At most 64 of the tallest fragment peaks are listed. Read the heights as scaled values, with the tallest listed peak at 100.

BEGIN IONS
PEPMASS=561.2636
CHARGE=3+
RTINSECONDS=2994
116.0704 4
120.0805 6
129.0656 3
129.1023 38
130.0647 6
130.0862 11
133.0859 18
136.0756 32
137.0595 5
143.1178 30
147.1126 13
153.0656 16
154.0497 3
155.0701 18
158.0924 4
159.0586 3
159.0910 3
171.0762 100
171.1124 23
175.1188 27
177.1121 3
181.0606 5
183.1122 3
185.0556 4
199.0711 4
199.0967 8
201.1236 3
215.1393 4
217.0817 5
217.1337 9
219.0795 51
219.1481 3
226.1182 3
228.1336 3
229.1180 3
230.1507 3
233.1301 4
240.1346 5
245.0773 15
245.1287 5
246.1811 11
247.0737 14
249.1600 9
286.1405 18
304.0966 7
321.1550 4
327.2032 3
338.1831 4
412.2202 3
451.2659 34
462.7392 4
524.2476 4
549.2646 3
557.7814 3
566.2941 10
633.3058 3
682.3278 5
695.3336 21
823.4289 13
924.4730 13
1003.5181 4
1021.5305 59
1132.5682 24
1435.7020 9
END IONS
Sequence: DMGIDEPTKEDLYR
Conf.: 0.99
Other possibilities: none
Mods: none
Formula: C71H112N18O27S
Calculated monoisotopic mass: 1680.7665 Da
Error: +1.5 ppm
Intensity explained: 57%
Backbone bonds with an ion: 11 of 13
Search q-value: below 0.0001
Source protein: Lon protease (lon, A0A0B6ALU0)
Residues: 55-68
Order not fixed by the main ion series: D1-M2, D5-E6
Fragment matches: y8+ 1021.5305, a2+ 219.0795, y3+ 451.2659, imm. Y 136.0756, internal GI-CO 143.1178, y1+ 175.1188, y9-H2O+ 1132.5682, internal GI 171.1124, y5+ 695.3336, internal GID 286.1405, internal DE 245.0773, b2+ 247.0737, y7+ 924.4730, y6+ 823.4289, y4+ 566.2941, y12+ 1435.7020, b3+ 304.0966, internal DE-CO 217.0817, y1-NH3+ 158.0924, y8-H2O+ 1003.5181, y2-NH3+ 321.1550, y7++ 462.7392, y2+ 338.1831, internal PTK 327.2032, y6++ 412.2202, internal ID-CO 201.1236, internal ID 229.1180, internal TK 230.1507, y10++ 633.3058, y4-NH3+ 549.2646

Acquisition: Sample source (organism): Priestia megaterium NBRC 15308 = ATCC 14581. Recorded for this sample: strain: NBRC 15308 (ATCC 14581). Digested with trypsin. Note that the instrument was Q Exactive.